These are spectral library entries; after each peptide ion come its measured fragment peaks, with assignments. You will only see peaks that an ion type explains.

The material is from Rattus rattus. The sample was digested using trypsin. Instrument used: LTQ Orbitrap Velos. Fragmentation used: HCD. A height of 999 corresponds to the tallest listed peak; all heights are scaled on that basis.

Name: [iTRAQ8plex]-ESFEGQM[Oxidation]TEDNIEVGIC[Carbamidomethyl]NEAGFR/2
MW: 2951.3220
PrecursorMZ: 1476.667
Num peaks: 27
112.087 70 imm R-NH3
133.043 112 imm C(cam)
158.093 190 y1-NH3
175.119 434 y1
305.159 104 y2-NH3
305.214 72 tag ion
322.187 70 y2
362.181 65 y3-NH3
379.211 129 y3
404.125 144 int. C[Carbamidomethyl]NE
406.257 158 a1
433.217 95 y4-NH3
434.253 999 b1
450.245 385 y4
493.286 139 a2
503.273 274 b2-H2O
521.285 421 b2
579.285 81 y5
640.355 241 a3
650.344 76 b3-H2O
668.358 74 b3
769.400 131 a4
797.398 208 b4
853.364 109 y7
854.415 84 b5
982.471 89 b6
1023.466 114 y9
Conf.: firm, 99%

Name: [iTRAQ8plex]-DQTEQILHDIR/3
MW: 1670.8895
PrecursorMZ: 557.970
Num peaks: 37
101.071 137 imm Q
102.055 131 imm E
110.071 234 imm H
158.092 44 y1-NH3
175.119 302 y1
203.102 26 int. TE-CO
223.155 27 int. LH-CO
231.097 27 int. TE
240.098 44 int. EQ-H2O
251.150 105 int. LH
253.093 170 int. HD
258.108 26 int. EQ
270.648 122 y4++
271.176 75 y2-NH3
288.203 999 y2
305.210 27 tag ion
366.177 125 int. LHD
386.204 24 y3-NH3
403.230 96 y3
420.236 622 b1
479.262 35 int. ILHD
520.301 44 a2
523.262 29 y4-NH3
540.289 116 y4
548.294 261 b2
621.349 33 a3
631.332 122 b3-H2O
649.342 90 b3
653.374 151 y5
750.391 42 a4
760.377 28 b4-H2O
766.458 70 y6
778.385 131 b4
877.491 32 y7-NH3
878.456 28 a5
894.518 37 y7
906.444 108 b5
Conf.: firm, 99%